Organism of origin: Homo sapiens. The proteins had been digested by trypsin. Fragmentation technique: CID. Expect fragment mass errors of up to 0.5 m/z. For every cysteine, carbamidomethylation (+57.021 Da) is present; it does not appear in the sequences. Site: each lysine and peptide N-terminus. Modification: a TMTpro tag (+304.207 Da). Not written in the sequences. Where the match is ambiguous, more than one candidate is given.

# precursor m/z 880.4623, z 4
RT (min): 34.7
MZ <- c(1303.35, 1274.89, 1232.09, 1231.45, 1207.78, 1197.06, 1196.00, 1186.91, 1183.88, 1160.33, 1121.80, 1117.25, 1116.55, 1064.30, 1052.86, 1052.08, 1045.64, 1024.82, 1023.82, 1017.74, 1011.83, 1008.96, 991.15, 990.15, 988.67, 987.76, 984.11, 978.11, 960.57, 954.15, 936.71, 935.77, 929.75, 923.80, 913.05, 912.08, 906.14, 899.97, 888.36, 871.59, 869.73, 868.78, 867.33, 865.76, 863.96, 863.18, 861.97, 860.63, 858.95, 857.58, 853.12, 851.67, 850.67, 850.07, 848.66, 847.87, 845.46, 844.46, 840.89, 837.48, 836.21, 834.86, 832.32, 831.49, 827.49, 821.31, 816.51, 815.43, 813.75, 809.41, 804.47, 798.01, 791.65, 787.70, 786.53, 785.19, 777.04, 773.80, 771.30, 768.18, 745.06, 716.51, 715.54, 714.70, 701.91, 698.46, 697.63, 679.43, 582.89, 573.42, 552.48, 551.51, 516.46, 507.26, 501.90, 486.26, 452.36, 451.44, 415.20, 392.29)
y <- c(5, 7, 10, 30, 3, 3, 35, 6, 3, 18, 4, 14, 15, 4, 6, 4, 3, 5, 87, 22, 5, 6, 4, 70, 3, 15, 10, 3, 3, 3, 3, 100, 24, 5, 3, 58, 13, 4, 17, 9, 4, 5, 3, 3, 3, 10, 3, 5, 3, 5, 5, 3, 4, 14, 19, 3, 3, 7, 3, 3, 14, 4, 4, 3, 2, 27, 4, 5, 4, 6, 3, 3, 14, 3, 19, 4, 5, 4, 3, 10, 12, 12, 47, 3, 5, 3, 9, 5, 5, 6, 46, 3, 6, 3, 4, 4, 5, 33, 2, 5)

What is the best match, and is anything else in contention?
SPPSTGSTYGSSQKEESAASGGAAYTK
Match confidence: 99%

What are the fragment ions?
392.29 b1 | 451.44 y1 | 452.36 y1+i | 552.48 y2 | 715.54 y3 | 716.51 y3+i | 786.53 y4 | 787.70 y4+i | 831.49 b6 | 857.58 y5 | 987.76 b14(2+) | 1116.55 b16(2+) | 1160.33 b17(2+) or y18-H2O(2+) | 1196.00 b18(2+) | 1231.45 b19(2+)

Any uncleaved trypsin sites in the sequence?
Missed cleavages: 1; C-terminal to K14.

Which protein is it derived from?
Thyroid hormone receptor-associated protein 3 (THRAP3, Q9Y2W1), residues 320 to 346.